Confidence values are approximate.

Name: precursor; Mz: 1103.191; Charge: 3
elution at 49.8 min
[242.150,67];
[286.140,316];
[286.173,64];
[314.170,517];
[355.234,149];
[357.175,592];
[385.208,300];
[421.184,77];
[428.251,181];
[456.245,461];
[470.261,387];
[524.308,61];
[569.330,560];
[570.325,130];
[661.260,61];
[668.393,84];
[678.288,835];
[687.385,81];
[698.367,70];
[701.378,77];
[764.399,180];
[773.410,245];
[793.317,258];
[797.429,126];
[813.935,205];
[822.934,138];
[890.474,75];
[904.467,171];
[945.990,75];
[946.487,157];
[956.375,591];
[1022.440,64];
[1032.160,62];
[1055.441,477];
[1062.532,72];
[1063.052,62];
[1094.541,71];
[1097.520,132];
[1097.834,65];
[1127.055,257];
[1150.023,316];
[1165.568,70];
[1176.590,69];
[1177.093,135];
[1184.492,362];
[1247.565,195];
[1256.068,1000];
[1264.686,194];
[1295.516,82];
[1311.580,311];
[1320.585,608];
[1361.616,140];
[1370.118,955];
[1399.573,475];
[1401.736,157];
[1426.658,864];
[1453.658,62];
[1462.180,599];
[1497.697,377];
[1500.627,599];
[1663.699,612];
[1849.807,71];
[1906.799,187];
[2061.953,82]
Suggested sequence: VDVAALVEPDRVHGSVYTSQEVYDQEMDR
Est. probability: 99%
Mods: none
Theoretical neutral mass: 3306.5463 Da
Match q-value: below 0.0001
Protein match: Dioxygenase hydroxylase component alpha subunit (FRAAL3402, Q0RKB2)
Location: 13-41
Taxon: Frankia alni
Stretches of unproven order: V1-V3, P9-D10, R11-V12, S19-Q20, Q25-E26, M27-R29
Peak labels: 421.184 = y3 | 678.288 = y5 | 793.317 = y6 | 956.375 = y7 | 1055.441 = y8 | 1184.492 = y9 | 1399.573 = y11 | 1500.627 = y12 | 1663.699 = y13 | 1849.807 = y15 | 1906.799 = y16 | 1022.440 = y17²⁺ | 1150.023 = y19²⁺ | 1256.068 = y21²⁺ | 1320.585 = y22²⁺ | 1370.118 = y23²⁺ | 1426.658 = y24²⁺ | 1462.180 = y25²⁺ | 1497.697 = y26²⁺ | 314.170 = b3 | 385.208 = b4 | 456.245 = b5 | 569.330 = b6 | 668.393 = b7 | 797.429 = b8 | 1264.686 = b12 | 1401.736 = b13 | 701.378 = b13²⁺ | 773.410 = b15²⁺ | 822.934 = b16²⁺ | 904.467 = b17²⁺ | 1062.532 = b20²⁺ | 1127.055 = b21²⁺ | 1176.590 = b22²⁺ | 661.260 = y5-NH3 | 1295.516 = y10-NH3 | 1247.565 = y21-NH3²⁺ | 1311.580 = y22-H2O²⁺ | 1361.616 = y23-NH3²⁺ | 1453.658 = y25-NH3²⁺ | 764.399 = b15-H2O²⁺ | 813.935 = b16-H2O²⁺ | 945.990 = b18-H2O²⁺ | 946.487 = b18-NH3²⁺ | 286.173 = a3 | 428.251 = a5 | 1097.520 = precursor-NH3³⁺ | 242.150 = internal VAA | 286.140 = internal DVA | 355.234 = internal VAAL | 357.175 = internal QEV | 1177.093 = b22²⁺ M+1

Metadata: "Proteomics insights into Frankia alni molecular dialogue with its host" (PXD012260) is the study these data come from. The analysed material came from Frankia alni ACN14a. Proteomic profiling of the nitrogen-fixing actinobacterium Frankia alni ACN14a to define proteins involved in its molecular dialogue with its actinorhizal plant host. The sample: strain: ACN14a. The protease here was trypsin. Tandem mass spectra were obtained on Q Exactive.